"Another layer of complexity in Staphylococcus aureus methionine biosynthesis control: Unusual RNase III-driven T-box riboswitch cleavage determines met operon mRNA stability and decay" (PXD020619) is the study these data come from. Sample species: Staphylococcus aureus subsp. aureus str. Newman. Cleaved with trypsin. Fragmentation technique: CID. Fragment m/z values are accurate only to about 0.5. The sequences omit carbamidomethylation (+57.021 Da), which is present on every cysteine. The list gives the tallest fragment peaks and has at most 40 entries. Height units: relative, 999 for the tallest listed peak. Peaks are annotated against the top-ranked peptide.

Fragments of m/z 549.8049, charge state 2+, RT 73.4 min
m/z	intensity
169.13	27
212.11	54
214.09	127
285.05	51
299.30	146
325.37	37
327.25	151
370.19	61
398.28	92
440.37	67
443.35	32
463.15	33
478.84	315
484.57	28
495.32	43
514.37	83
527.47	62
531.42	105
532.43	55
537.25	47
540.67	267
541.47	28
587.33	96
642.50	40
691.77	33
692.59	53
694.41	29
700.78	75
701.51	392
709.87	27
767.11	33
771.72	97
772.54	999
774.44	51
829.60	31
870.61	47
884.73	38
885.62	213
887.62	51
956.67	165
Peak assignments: y2 = 212.11 | y3 = 325.37 | y4 = 440.37 | y5 = 587.33 | y6 = 701.51 | y7 = 772.54 | y8 = 885.62 | y8(2+) = 443.35 | y9 = 956.67 | y9(2+) = 478.84 | y10(2+) = 514.37 | b3 = 214.09 | b4 = 327.25 | b5 = 398.28 | b8 = 774.44 | b9 = 887.62 | b6-17 = 495.32 | b7-17 = 642.50 | b9-17 = 870.61 | a4 = 299.30 | prec-18(2+) = 540.67
Hits: {"AAALANFDLGK[Label:13C(6)15N(2)]": "possible", "AAAIANFDLGK[Label:13C(6)15N(2)]": "possible"}
Leucine and isoleucine cannot be told apart here.